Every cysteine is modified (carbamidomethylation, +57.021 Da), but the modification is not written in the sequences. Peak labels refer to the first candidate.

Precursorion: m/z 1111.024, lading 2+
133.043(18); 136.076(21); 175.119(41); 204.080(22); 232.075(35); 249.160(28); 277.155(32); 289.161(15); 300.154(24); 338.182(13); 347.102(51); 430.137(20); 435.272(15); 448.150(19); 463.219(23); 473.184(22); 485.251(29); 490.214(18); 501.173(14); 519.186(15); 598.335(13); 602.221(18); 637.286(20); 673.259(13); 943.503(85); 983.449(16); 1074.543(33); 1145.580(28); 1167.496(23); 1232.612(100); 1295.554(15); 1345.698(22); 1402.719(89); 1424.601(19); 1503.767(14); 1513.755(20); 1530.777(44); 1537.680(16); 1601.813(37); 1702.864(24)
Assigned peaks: y1 175.119; y2 338.182; y3 485.251; y4 598.335; y7 943.503; y8 1074.543; y9 1145.580; y10 1232.612; y11 1345.698; y12 1402.719; y13 1530.777; y14 1601.813; y15 1702.864; b2 232.075; b3 347.102; b4 448.150; b5 519.186; y13-NH3 1513.755; b4-H2O 430.137; b5-H2O 501.173; b6-H2O 602.221; b7-H2O 673.259; a1 133.043; a2 204.080; Imm-Y 136.076
Top hit: CADTATAQGISAMPTFIFYR (99%)
Mods: only the fixed ones; Intensity explained: 73%; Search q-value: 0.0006; From protein: SFRICE_000812 (LOC118262944, A0A2H1VHQ7); Species: Spodoptera frugiperda; Stretches of unproven order: C1-A2, P14-F16

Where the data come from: The study's record names Spodoptera frugiperda and Trichoplusia ni. Enzyme used for proteolysis: trypsin. Peaks come from MaxQuant's processed lists, in which most multiply charged fragments are given as 1+.